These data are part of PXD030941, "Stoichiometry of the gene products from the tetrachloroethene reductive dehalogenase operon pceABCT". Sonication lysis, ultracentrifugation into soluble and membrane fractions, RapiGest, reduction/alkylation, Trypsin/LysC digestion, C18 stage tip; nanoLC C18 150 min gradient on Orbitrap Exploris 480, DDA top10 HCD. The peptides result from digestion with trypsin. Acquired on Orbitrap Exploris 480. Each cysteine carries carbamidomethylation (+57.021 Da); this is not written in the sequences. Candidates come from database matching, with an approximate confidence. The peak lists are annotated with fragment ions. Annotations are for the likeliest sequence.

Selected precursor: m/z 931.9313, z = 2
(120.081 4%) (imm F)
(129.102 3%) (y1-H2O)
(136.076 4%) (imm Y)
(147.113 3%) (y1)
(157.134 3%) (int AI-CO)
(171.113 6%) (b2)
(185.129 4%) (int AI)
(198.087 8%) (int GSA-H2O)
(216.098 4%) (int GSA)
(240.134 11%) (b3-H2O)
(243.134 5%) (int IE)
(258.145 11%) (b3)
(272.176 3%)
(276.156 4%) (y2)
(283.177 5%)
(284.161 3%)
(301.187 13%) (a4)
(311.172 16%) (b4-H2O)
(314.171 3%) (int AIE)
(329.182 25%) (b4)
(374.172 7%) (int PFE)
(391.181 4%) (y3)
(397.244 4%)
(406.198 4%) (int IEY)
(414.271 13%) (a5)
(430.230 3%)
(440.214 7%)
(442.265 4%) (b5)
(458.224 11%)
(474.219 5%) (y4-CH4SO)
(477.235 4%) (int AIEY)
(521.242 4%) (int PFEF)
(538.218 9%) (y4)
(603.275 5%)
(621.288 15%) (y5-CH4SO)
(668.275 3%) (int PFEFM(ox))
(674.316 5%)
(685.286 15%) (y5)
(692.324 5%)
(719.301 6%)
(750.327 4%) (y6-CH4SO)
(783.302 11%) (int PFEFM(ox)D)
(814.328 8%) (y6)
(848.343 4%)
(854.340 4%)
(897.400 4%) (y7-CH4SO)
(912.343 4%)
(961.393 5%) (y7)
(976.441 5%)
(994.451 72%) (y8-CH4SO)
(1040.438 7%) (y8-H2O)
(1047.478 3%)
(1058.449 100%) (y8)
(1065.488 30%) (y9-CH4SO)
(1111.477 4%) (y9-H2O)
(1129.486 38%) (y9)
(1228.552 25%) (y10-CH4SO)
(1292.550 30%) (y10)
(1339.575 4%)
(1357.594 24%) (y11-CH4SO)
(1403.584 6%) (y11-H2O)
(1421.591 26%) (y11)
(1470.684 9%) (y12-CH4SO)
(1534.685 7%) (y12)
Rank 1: IGSAIEYAPFEFM(ox)DEK
Probability correct: 99%
Formula: C85H123N17O28S | Precursor mass error: +1.9 ppm | Backbone bonds with an ion: 14 of 15 | Observed mass: 1861.848 Da | Order taken from the database: I1-G2